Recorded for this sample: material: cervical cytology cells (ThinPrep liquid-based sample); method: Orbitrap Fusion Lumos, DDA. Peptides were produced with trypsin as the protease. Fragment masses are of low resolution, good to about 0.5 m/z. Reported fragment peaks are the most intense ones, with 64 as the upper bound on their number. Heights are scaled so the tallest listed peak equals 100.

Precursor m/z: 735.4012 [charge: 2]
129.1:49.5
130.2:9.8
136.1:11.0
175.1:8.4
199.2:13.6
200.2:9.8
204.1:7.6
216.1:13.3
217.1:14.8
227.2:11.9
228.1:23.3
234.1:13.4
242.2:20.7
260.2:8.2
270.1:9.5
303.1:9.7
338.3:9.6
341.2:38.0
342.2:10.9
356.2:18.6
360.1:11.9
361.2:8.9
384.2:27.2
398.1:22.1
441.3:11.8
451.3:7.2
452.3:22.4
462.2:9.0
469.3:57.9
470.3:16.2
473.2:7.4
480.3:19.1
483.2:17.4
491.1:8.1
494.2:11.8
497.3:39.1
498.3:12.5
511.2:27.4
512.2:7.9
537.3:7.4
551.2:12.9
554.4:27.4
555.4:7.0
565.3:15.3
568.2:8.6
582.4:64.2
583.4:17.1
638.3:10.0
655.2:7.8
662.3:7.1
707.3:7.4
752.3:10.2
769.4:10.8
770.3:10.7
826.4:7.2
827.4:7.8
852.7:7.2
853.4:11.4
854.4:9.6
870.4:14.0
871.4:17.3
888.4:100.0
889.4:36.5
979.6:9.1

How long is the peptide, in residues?
Peptide length = 14 residues.

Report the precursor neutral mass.
1468.788 Da, where the mass equals 2 times (m/z − 1.00728).

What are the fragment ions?
234.1 is y2, 491.1 is y5, 662.3 is y7, 888.4 is y9, 242.2 is b2, 356.2 is b3, 469.3 is b4, 582.4 is b5, 979.6 is b9, 216.1 is y2-H2O, 217.1 is y2-NH3, 303.1 is y3-H2O, 360.1 is y4-H2O, 473.2 is y5-H2O, 870.4 is y9-H2O, 871.4 is y9-NH3, 338.3 is b3-H2O, 451.3 is b4-H2O, 452.3 is b4-NH3, 565.3 is b5-NH3, 441.3 is a4, 554.4 is a5, 470.3 is b4 13C, 583.4 is b5 13C, 889.4 is y9 13C

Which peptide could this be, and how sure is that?
IKNLIPEGNIGSNT
How sure: confident, 99%
Other candidates: none

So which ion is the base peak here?
You are looking at y9 at m/z 888.4, which corresponds to the last 9 residues (PEGNIGSNT), charge 1+.

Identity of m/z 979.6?
m/z 979.6, ion b9, the first 9 residues (IKNLIPEGN), charge 1+.